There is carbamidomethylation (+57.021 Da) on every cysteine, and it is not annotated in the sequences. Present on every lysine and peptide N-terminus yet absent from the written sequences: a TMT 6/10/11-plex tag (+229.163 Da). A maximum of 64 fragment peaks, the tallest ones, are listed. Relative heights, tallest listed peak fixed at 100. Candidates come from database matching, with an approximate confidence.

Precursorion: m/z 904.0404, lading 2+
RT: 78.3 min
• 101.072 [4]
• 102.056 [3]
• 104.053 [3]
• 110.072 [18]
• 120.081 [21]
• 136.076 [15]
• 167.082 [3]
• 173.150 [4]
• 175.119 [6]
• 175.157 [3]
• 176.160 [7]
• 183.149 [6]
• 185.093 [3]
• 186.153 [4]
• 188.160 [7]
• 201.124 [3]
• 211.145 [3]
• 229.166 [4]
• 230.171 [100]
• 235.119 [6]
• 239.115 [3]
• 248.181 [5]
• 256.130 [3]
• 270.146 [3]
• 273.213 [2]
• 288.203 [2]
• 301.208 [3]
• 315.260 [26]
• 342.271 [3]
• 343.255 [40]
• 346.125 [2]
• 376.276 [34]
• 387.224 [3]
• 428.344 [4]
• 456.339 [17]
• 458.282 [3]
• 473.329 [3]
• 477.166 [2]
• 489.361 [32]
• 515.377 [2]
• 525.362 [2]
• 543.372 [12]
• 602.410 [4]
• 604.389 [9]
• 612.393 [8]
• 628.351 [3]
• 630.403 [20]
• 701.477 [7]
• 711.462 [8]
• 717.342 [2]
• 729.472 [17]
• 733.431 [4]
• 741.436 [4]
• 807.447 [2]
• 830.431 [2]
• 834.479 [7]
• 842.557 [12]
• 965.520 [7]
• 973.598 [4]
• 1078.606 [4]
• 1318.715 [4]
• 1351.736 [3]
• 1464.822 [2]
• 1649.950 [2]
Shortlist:
1. IISSVIMTEDIK: very strong, 99%
Mods: only the fixed ones | Chemical formula: C75[13C]8H145N15[15N]2O24S | Backbone bonds with an ion: 11 of 11 | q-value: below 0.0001 | From protein: Eukaryotic translation initiation factor 4 gamma 1 (Eif4g1, Q6NZJ6) | Organism: Mus musculus | Measured neutral mass: 1806.066 Da | Order not fixed by the main ion series: none
Peak annotations:
- 102.056: imm. E
- 104.053: imm. M
- 201.124: internal-IS
- 230.171: whole tag
- 315.260: a1
- 343.255: b1
- 346.125: internal-TED
- 376.276: y1
- 387.224: internal-ISSV
- 428.344: a2
- 456.339: b2
- 477.166: internal-MTED
- 489.361: y2
- 515.377: a3
- 525.362: b3-H2O
- 543.372: b3
- 602.410: a4
- 604.389: y3
- 612.393: b4-H2O
- 630.403: b4
- 701.477: a5
- 711.462: b5-H2O
- 729.472: b5
- 733.431: y4
- 834.479: y5
- 842.557: b6
- 965.520: y6
- 973.598: b7
- 1078.606: y7
- 1318.715: b10
- 1351.736: y10
- 1464.822: y11

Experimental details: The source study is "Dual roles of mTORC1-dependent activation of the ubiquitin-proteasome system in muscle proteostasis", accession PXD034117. Sampled organism(s): Mus musculus. Recorded for this sample: material: skeletal muscle. The protease used was trypsin. Mass spectrometer: Q Exactive HF.